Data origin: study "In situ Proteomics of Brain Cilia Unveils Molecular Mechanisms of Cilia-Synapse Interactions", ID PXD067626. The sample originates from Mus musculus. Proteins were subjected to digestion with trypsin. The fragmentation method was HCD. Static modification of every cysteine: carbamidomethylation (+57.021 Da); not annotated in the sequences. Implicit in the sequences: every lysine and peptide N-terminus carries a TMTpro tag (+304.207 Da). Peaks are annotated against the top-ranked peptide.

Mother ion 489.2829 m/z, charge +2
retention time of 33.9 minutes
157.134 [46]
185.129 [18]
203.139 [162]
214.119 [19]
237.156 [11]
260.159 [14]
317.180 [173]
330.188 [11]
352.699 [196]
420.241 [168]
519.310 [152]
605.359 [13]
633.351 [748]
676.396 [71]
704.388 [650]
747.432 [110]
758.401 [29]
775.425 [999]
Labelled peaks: 203.139 [y2+] | 420.241 [b1+] | 519.310 [b2+] | 633.351 [b3+] | 704.388 [b4+] | 775.425 [b5+] | 185.129 [y2-H2O+] | 758.401 [b5-NH3+] | 605.359 [a3+] | 676.396 [a4+] | 747.432 [a5+] | 214.119 [int. VN]
Hits:
1) DVNAAIA: near certain
Modified residues: only the fixed ones | Chemical formula: C36[13C]7H73N9[15N]2O14 | Theoretical neutral mass: 976.5514 Da | Precursor mass error: -0.2 ppm | Matched intensity: 87% | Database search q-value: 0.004 | Neutral mass: 976.551 Da